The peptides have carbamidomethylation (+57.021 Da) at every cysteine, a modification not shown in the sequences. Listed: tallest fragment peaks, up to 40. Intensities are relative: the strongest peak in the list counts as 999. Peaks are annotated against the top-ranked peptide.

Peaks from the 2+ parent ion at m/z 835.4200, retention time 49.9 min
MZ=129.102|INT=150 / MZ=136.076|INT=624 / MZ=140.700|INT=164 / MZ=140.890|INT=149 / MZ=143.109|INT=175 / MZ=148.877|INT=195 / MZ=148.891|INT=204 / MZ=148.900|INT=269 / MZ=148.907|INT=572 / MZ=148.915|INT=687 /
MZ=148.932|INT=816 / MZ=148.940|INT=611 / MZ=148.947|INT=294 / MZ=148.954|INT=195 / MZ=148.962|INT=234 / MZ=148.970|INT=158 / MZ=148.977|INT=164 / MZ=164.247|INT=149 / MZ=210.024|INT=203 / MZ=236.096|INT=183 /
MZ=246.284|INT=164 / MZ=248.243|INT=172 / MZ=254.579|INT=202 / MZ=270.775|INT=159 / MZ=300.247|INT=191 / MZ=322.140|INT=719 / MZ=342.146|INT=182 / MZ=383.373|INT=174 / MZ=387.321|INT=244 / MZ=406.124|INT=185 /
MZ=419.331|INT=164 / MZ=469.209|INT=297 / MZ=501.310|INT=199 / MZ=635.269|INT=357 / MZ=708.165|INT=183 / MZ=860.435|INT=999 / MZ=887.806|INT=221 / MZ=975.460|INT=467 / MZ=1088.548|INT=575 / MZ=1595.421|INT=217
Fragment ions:
y8: 860.44
b3: 322.14
imm Y: 136.08
y10: 1088.55
y9: 975.46
b4: 469.21
Rank 1: TGYFILDPDSTAEKL - 90%
Modified residues: none
Calculated mass: 1668.8247 Da
Bond coverage: 5 of 14
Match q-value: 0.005
Measured neutral mass: 1668.825 Da
Residues whose order the peaks leave open: T1-Y3, P8-L15

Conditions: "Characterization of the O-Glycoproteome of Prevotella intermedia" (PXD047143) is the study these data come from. The sample under study is from Prevotella intermedia ATCC 25611 = DSM 20706. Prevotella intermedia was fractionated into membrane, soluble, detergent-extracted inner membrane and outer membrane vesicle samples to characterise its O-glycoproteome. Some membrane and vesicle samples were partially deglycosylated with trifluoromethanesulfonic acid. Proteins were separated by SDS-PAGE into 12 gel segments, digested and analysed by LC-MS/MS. Sample details: strain: ATCC 25611. The protease used was trypsin. Data were collected on Orbitrap Fusion Lumos.